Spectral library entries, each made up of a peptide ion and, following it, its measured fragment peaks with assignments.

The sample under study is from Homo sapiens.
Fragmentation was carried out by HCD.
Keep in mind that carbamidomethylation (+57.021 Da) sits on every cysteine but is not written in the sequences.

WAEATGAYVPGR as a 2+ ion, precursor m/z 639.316
101.071 6
102.055 8 Imm-E
110.071 11
120.081 13
129.102 15
130.065 45
130.087 3
132.081 18
136.075 26 Imm-Y
147.113 7
158.096 31
159.078 4 int TG
159.091 100 Imm-W
170.060 22
173.128 11
175.119 24 y1
185.107 12
187.086 8
197.128 3 int VP
199.070 4
199.108 59
201.086 11 int AE
213.102 24
223.154 7
230.129 49 a2
233.164 15
241.098 24
244.165 8
251.149 6
258.123 59 b2
261.159 12
269.159 4
272.123 4 int AEA
279.095 6
284.161 6
292.129 4 int GAY
312.166 32 y3-NH3
329.192 81 y3
341.146 3
342.144 8
352.128 6
370.140 16
371.149 7
380.144 10
387.165 29 b3
428.261 16 y4
441.175 9
458.201 3 b4
514.228 4
591.325 29 y5
599.240 4
662.360 17 y6
719.383 85 y7
764.346 11
765.336 7
820.430 68 y8
891.463 52 y9
958.477 3
1002.495 9 y10-H2O
1010.562 38
1020.510 60 y10
1029.521 10
1081.596 18
1091.545 34 y11
Match confidence: confident, 99%